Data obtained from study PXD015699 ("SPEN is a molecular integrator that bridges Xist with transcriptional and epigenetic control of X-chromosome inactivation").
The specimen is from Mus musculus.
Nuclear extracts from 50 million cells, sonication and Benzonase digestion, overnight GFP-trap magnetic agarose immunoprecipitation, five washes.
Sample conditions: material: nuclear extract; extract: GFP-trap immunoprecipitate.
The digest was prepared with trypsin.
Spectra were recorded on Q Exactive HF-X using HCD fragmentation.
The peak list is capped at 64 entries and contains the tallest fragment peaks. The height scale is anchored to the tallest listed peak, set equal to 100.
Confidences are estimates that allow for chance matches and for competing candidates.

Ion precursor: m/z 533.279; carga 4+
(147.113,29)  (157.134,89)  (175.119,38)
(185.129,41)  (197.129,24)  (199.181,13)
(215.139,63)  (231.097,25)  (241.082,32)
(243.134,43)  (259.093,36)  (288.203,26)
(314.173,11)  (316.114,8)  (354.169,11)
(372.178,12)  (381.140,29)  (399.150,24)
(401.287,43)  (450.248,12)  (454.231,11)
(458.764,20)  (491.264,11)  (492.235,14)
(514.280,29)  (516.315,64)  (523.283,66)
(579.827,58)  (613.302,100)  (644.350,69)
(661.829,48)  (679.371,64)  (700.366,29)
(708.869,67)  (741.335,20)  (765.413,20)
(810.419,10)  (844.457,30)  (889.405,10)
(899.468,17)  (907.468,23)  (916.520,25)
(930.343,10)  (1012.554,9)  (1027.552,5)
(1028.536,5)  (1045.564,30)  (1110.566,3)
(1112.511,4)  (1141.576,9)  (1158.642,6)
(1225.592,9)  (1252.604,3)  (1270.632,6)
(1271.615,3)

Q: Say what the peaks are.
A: 147.113 -> y(1); 916.520 -> y(7); 458.764 -> y(7)++; 1045.564 -> y(8); 523.283 -> y(8)++; 1158.642 -> y(9); 579.827 -> y(9)++; 644.350 -> y(10)++; 708.869 -> y(11)++; 765.413 -> y(12)++; 185.129 -> b(2); 314.173 -> b(3); 450.248 -> y(7)-NH3++; 1027.552 -> y(8)-H2O; 1028.536 -> y(8)-NH3; 514.280 -> y(8)-H2O++; 157.134 -> a(2); 197.129 -> internal TL-H2O; 215.139 -> internal TL; 231.097 -> internal EE-CO; 241.082 -> internal EE-H2O; 243.134 -> internal IE; 259.093 -> internal EE; 316.114 -> internal EEG; 354.169 -> internal IEE-H2O; 372.178 -> internal IEE

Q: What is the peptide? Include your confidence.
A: AIEEGTLEEIEEEVRQKK [high, 99%]

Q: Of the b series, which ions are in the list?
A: b2 and b3.

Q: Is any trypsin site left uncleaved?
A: Cleavage did not occur after R15 and K17; the total is 2.